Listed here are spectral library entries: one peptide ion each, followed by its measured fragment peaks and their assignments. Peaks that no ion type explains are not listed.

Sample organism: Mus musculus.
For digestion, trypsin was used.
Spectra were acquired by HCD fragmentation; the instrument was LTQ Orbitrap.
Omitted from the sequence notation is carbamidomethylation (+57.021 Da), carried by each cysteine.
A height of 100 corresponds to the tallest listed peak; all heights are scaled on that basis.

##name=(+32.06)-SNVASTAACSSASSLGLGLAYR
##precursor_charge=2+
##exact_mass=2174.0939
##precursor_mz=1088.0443
mz,Abund,label
136.075,25,Y immonium
158.092,17,y(1)-NH3
175.119,100,y(1)
234.138,54,b(2)
333.207,63,b(3)
338.182,21,y(2)
392.194,15,y(3)-NH3
404.244,57,b(4)
409.220,30,y(3)
473.264,16,b(5)-H2O
579.324,51,y(5)
645.350,21,b(7)-H2O
663.362,14,b(7)
749.430,44,y(7)
862.512,15,y(8)
949.540,22,y(9)
1036.577,39,y(10)
1107.618,30,y(11)
1194.656,38,y(12)
1441.713,59,y(14)
1442.714,68,y(14)+i
1512.747,58,y(15)
1513.746,69,y(15)+i
1583.785,33,y(16)
1771.878,21,y(18)
1772.876,34,y(18)+i
Confidence in the match: 0.90

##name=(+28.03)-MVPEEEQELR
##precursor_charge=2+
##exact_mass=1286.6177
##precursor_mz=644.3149
mz,Abund,label
132.084,100,a(1)
158.092,2,y(1)-NH3
175.119,18,y(1)
197.129,1,internal-VP
199.107,5,internal-PE-CO
227.103,5,internal-PE
231.152,10,a(2)
241.082,2,internal-EE-H2O
258.108,3,internal-EQ
259.091,2,internal-EE
259.147,4,b(2)
271.176,2,y(2)-NH3
288.203,12,y(2)
356.143,4,internal-PEE
369.140,2,internal-EEQ-H2O
387.148,2,internal-EEQ
417.246,2,y(3)
485.188,4,internal-PEEE
515.250,2,y(8)^2
528.283,3,y(4)-NH3
545.308,8,y(4)
674.346,8,y(5)
742.289,3,internal-PEEEQE
785.386,2,y(6)-H2O
803.390,14,y(6)
932.432,10,y(7)
1012.461,3,y(8)-NH3
1029.486,61,y(8)
1110.543,2,y(9)-H2O
1128.555,38,y(9)
Confidence in the match: 0.90

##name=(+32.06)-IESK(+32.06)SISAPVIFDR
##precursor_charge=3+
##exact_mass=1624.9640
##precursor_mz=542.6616
mz,Abund,label
118.153,100,a(1)
120.081,3,F immonium
169.133,6,internal-PV-CO
175.119,27,y(1)
197.129,6,internal-PV
273.120,4,y(2)-NH3
290.145,2,y(2)
310.212,2,internal-PVI
359.222,2,internal-ESK(+32.06)-H2O
373.712,4,y(6)^2
377.233,8,internal-ESK(+32.06)
420.188,4,y(3)-NH3
437.214,9,y(3)
440.782,4,b(8)^2
464.266,8,internal-ESK(+32.06)S
533.274,2,y(4)-NH3
550.299,19,y(4)
609.406,2,b(5)
632.882,5,y(11)^2
649.367,11,y(5)
667.389,3,y(12)-H2O^2
676.399,26,y(12)^2
722.490,2,b(6)
731.915,24,y(13)-H2O^2
740.920,99,y(13)^2
746.420,28,y(6)
791.513,5,b(7)-H2O
817.458,7,y(7)
862.548,4,b(8)-H2O
880.555,7,b(8)
904.491,19,y(8)
1017.575,10,y(9)
1104.605,17,y(10)
Confidence in the match: 0.90

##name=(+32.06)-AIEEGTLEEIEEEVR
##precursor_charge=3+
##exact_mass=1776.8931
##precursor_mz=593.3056
mz,Abund,label
158.092,12,y(1)-NH3
175.119,48,y(1)
189.189,16,a(2)
197.128,10,internal-TL-H2O
215.139,21,internal-TL
217.184,16,b(2)
241.081,19,internal-EE-H2O
243.133,18,internal-IE
257.159,10,y(2)-NH3
259.092,26,internal-EE
274.187,38,y(2)
346.227,25,b(3)
403.231,19,y(3)
475.271,27,b(4)
514.279,9,b(5)-H2O
532.278,79,y(4)
605.343,14,a(6)
615.330,100,b(6)-H2O
633.338,68,b(6)
643.302,15,y(5)-H2O
661.316,99,y(5)
728.414,24,b(7)-H2O
746.419,14,b(7)
774.399,67,y(6)
875.465,26,b(8)
885.441,15,y(7)-H2O
903.439,42,y(7)
1004.511,11,b(9)
1014.471,8,y(8)-H2O
1032.476,26,y(8)
Confidence in the match: 0.90